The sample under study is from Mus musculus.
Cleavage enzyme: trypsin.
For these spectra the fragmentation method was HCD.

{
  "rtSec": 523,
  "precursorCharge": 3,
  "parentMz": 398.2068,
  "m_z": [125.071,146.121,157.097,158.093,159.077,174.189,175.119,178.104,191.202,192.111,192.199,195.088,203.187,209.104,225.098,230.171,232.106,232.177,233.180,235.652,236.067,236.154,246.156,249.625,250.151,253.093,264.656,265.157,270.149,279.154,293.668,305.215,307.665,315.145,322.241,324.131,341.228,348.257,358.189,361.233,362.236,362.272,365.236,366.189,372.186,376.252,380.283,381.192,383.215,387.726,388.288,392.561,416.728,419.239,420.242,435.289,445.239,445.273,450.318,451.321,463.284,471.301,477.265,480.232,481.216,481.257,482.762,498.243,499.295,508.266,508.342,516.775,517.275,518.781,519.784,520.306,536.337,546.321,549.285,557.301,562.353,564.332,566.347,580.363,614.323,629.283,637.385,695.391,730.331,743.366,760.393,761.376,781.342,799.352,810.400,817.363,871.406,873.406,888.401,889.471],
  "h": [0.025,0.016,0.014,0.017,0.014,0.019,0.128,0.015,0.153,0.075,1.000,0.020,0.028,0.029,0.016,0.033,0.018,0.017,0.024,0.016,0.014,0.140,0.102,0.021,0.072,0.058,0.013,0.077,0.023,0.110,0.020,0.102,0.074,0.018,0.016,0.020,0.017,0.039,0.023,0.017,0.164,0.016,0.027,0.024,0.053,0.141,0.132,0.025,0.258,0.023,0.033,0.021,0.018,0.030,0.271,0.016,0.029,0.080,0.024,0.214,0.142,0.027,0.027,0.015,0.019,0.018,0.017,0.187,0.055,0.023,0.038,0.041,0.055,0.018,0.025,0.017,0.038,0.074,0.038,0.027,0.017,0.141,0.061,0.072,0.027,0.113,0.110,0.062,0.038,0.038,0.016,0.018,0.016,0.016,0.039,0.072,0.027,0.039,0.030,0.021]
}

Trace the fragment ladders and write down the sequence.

With m/z 398.2068 and charge 3+, the precursor has a neutral mass of 1191.599 Da.

Take water plus a proton (19.018) as the start and read the y series from the C-terminus:
y1 175.119: +156.101 = R
y2 246.156: +71.037 = A
y3 383.215: +137.059 = H
y4 498.243: +115.028 = D
y5 629.283: +131.040 = M
y6 730.331: +101.048 = T
y7 817.363: +87.032 = S
Between the last y ion and the whole peptide (MH+): 375.24 = A with the terminal +304.21

b ions in order from the N-terminus, measured from a proton (1.007):
b1 376.252: +375.245 = A with the terminal +304.21
b2 463.284: +87.032 = S
b3 564.332: +101.048 = T
b5 810.400: +246.068 = possibly D + M
Final b -> MH+ less water: 364.20 = a gap of unknown composition

The matched peptide is [TMTpro]-ASTMDHAR, calculated mass 1191.599 Da.

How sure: very strong, 99%
Peak assignments:
| m/z | ion |
|---|---|
| 158.093 | y(1)-NH3 |
| 175.119 | y(1) |
| 192.111 | y(3)^2 |
| 246.156 | y(2) |
| 249.625 | y(4)^2 |
| 305.215 | intact tag |
| 315.145 | y(5)^2 |
| 324.131 | internal DHA |
| 348.257 | a(1) |
| 366.189 | y(3)-NH3 |
| 376.252 | b(1) |
| 383.215 | y(3) |
| 435.289 | a(2) |
| 445.273 | b(2)-H2O |
| 463.284 | b(2) |
| 480.232 | y(4)-H2O |
| 481.216 | y(4)-NH3 |
| 498.243 | y(4) |
| 536.337 | a(3) |
| 546.321 | b(3)-H2O |
| 564.332 | b(3) |
| 629.283 | y(5) |
| 730.331 | y(6) |
| 799.352 | y(7)-H2O |
| 810.400 | b(5) |
| 817.363 | y(7) |